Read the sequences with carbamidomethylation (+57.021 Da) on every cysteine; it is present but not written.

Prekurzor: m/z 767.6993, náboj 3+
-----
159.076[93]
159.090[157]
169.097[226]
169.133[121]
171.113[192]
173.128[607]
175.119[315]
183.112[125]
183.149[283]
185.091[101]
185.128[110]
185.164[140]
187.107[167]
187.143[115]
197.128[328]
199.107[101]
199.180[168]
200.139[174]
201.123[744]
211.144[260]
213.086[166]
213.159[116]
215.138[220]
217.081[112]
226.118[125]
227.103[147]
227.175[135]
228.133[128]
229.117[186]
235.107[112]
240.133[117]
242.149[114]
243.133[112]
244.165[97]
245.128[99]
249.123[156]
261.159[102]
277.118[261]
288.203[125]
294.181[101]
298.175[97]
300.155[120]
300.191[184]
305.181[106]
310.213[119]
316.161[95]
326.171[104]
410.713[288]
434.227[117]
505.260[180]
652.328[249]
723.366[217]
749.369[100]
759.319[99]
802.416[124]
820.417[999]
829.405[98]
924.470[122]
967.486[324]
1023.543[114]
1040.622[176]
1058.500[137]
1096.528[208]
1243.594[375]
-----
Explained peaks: y3 305.181, y4 434.227, y5 505.260, y6 652.328, y7 723.366, y8 820.417, y8^2+ 410.713, y9 967.486, y10 1096.528, y11 1243.594, b2 201.123, b3 300.191, b10 1058.500, b2-18 183.112, a2 173.128, int(GT) 159.076, int(PA) 169.097, int(FP) 245.128, int(FE-28) 249.123, int(FE) 277.118, immonium W 159.090
Leading candidate: TVVWN[+0.9840]GPM[+15.9949]GVFEFPAFAEGTK
Match confidence: good, 90%
Mods: deamidation on N5 and oxidation on M8
Bond coverage: 11 of 20

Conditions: Digestion was done with trypsin. How were the spectra acquired? On Q Exactive Plus, using HCD.